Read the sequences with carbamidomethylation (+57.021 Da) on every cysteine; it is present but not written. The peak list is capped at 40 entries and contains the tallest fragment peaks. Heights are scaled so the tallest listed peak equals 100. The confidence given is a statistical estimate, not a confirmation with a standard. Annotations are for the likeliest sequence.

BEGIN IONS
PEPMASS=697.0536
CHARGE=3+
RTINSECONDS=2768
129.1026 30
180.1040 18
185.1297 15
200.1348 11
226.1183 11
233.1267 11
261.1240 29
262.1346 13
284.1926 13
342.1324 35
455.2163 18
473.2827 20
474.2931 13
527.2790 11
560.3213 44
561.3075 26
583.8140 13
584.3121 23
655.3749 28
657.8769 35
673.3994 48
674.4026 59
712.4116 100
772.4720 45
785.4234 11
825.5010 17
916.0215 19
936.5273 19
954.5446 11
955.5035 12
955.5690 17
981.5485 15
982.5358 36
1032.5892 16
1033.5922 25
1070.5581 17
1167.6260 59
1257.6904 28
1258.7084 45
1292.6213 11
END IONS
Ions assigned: y6 = 673.3994, y7 = 772.4720, y5 = 560.3213, b2 = 261.1240, y12 = 1257.6904, y4 = 473.2827, y9 = 1032.5892, internal PGA = 226.1183
Candidate sequences: {"LM[+15.9949]SDLKKPGAPYVLSLANR": "90%"}
Molecular formula: C93H157N25O27S
Explained intensity: 24%
Cleavages seen: 7 of 18
Measured neutral mass: 2088.139 Da

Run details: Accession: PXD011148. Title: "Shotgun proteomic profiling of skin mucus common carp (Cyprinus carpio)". Sample: Cyprinus carpio. Sample details: material: skin mucus; treatment: Ichthyophthirius multifiliis exposure by cohabitation; time: 9 days post-exposure; group: exposed 9 days. The proteins underwent trypsin digestion. Instrument = TripleTOF 5600.